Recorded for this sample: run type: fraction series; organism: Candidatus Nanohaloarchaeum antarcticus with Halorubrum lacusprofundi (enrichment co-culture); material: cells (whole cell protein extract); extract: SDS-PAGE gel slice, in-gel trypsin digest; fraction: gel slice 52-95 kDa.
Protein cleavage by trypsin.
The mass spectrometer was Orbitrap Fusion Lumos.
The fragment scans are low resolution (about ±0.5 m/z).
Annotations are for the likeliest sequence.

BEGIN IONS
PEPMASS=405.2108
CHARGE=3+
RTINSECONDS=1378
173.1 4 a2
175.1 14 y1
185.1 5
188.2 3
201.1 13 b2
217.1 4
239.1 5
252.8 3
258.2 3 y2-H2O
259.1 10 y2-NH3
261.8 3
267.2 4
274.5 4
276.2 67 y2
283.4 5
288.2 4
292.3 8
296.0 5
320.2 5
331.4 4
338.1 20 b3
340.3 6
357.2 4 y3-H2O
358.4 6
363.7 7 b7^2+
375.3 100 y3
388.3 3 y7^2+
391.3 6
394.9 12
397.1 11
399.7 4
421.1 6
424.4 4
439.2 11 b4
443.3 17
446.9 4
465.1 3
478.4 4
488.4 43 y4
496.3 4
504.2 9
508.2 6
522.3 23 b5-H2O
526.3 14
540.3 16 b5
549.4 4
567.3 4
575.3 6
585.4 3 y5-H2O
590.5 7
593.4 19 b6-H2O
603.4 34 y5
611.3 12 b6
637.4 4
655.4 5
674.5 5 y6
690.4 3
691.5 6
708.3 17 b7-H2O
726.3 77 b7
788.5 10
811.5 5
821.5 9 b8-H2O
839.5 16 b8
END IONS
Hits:
- AEHTTADLVTR (confident, 99%)
Mods: none | Mass error: +0.6 ppm | Matched intensity: 70% | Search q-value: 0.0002